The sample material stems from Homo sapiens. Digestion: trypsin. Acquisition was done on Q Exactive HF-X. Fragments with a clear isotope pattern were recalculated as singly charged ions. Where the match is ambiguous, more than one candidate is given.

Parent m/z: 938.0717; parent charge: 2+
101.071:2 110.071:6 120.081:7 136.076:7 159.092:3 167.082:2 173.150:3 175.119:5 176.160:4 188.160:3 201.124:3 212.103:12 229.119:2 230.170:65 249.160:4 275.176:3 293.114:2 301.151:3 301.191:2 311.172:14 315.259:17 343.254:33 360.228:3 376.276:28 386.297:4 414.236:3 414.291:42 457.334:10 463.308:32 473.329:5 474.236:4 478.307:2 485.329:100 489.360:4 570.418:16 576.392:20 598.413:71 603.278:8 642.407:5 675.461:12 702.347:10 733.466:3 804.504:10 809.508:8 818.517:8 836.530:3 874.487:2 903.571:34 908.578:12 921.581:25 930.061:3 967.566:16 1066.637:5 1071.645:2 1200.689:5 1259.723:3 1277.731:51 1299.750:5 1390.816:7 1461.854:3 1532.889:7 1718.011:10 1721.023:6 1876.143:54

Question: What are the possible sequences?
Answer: (+229.16)-LAALPNVYEVISK(+229.16) 99%

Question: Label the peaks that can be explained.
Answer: 136.076 (immonium Y); 201.124 (internal-IS); 212.103 (internal-PN); 229.119 (internal-EV); 230.170 (intact tag); 293.114 (internal-YE); 311.172 (internal-PNV); 315.259 (a1); 343.254 (b1); 376.276 (y1); 386.297 (a2); 414.291 (b2); 457.334 (a3); 463.308 (y2); 474.236 (internal-PNVY); 485.329 (b3); 570.418 (a4); 576.392 (y3); 598.413 (b4); 603.278 (internal-PNVYE); 675.461 (y4); 702.347 (internal-PNVYEV); 804.504 (y5); 809.508 (b6); 908.578 (b7); 967.566 (y6); 1066.637 (y7); 1071.645 (b8); 1200.689 (b9); 1259.723 (y9-H2O); 1277.731 (y9); 1299.750 (b10); 1390.816 (y10); 1461.854 (y11); 1532.889 (y12)